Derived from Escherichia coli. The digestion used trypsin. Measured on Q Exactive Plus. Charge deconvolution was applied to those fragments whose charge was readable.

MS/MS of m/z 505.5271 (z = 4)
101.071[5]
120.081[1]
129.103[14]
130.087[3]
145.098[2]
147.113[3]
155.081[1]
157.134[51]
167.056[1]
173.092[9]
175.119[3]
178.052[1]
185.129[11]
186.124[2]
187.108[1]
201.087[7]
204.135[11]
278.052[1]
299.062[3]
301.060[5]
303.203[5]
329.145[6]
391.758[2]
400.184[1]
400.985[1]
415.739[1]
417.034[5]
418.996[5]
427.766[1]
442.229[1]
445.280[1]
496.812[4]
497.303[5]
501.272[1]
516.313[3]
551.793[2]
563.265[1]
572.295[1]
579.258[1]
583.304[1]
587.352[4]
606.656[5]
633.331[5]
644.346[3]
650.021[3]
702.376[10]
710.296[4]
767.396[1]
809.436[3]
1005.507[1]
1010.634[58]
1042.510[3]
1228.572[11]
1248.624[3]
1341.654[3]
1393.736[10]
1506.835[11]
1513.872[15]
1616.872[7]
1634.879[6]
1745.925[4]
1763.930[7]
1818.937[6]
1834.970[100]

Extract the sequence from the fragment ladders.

The precursor at m/z 505.5271 with charge 4+ has a neutral mass of 2018.079 Da.

Starting from water plus a proton (19.018), the y series reads from the C-terminus:
y1 147.113: +128.095 = K
y2 204.135: +57.022 = G
y3 303.203: +99.068 = V
y5 445.280: +142.077 = a gap consistent with A + A
y6 516.313: +71.033 = A
y7 587.352: +71.039 = A
y8 702.376: +115.024 = D
y? 1393.736: +691.360 = an open gap
y? 1506.835: +113.099 = L/I
y? 1634.879: +128.044 = Q
y? 1763.930: +129.051 = E
y? 1834.970: +71.040 = A
Last y ion to whole peptide (MH+): 184.12 = possibly A + L/I (order not shown)

Result: [184.12 Da]AEQL[691.360 Da]DAA[142.077 Da]VGK, incomplete where a mass is shown. Read L as L or I.

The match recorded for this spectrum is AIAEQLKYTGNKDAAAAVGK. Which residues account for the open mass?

The gap of 184.12 is AI, calculated 184.121.
The gap of 691.360 is KYTGNK, calculated 691.365.
The gap of 142.077 is AA, calculated 142.074.
Calculated mass 2018.080 Da; observed 2018.079 Da.

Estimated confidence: 99%
Peak labels: 1834.970 is y18; 157.134 is a2; 129.103 is y1-H2O; 185.129 is b2; 204.135 is y2; 1506.835 is y15; 702.376 is y8; 1393.736 is y14; 173.092 is internal AE-CO; 1616.872 is y16-H2O; 201.087 is internal AE; 1763.930 is y17; 1634.879 is y16; 329.145 is internal AEQ; 303.203 is y3; 633.331 is y13(2+); 101.071 is Q immonium; 1745.925 is y17-H2O; 587.352 is y7; 1248.624 is y13-NH3; 147.113 is y1; 809.436 is y16-NH3(2+); 516.313 is y6; 130.087 is y1-NH3; 650.021 is y19(3+); 186.124 is y2-H2O; 551.793 is y12(2+); 187.108 is y2-NH3; 442.229 is internal IAEQ; 445.280 is y5; 501.272 is y11(2+); 415.739 is y9(2+)